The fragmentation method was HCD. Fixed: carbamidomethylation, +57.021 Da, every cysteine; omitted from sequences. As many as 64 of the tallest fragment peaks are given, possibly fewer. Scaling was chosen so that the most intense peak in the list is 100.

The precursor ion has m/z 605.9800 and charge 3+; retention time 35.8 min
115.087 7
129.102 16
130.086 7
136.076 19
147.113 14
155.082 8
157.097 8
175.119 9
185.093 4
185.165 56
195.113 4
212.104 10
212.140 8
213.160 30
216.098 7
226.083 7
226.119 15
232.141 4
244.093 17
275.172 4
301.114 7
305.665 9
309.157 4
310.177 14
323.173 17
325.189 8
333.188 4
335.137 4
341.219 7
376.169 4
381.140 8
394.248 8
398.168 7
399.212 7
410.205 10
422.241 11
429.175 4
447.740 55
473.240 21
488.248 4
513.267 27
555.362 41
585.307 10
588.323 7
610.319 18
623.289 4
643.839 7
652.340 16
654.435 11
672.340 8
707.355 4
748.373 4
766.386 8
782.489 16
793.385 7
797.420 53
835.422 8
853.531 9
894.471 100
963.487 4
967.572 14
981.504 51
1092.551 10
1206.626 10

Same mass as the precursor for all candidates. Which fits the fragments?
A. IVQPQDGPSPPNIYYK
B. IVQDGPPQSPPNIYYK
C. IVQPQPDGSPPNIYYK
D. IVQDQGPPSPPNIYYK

Option B. Totals of matched b and y ions: 11 for A, 14 for B, 11 for C and 11 for D.

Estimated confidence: confident, 99%
Assignments:
894.471 → y7+
185.165 → a2+
447.740 → y7++
797.420 → y6+
981.504 → y8+
213.160 → b2+
513.267 → b5+
473.240 → y3+
136.076 → Y immonium
610.319 → b6+
244.093 → int QD
323.173 → int PPQ
652.340 → y11++
129.102 → y1-H2O+
226.119 → int PQ
310.177 → y2+
147.113 → y1+
422.241 → int PPNI
410.205 → int PPQS
212.104 → int PN
585.307 → int PPNIY
1206.626 → y10+
155.082 → int GP
325.189 → int PNI
157.097 → int SP-CO
672.340 → y12-NH3++
130.086 → y1-NH3+
216.098 → int QS
399.212 → y6++
398.168 → int QDGP
793.385 → y14-H2O++
341.219 → b3+
301.114 → int QDG
185.093 → int SP
963.487 → y8-H2O+
309.157 → int PPN
195.113 → int PP
488.248 → int PNIY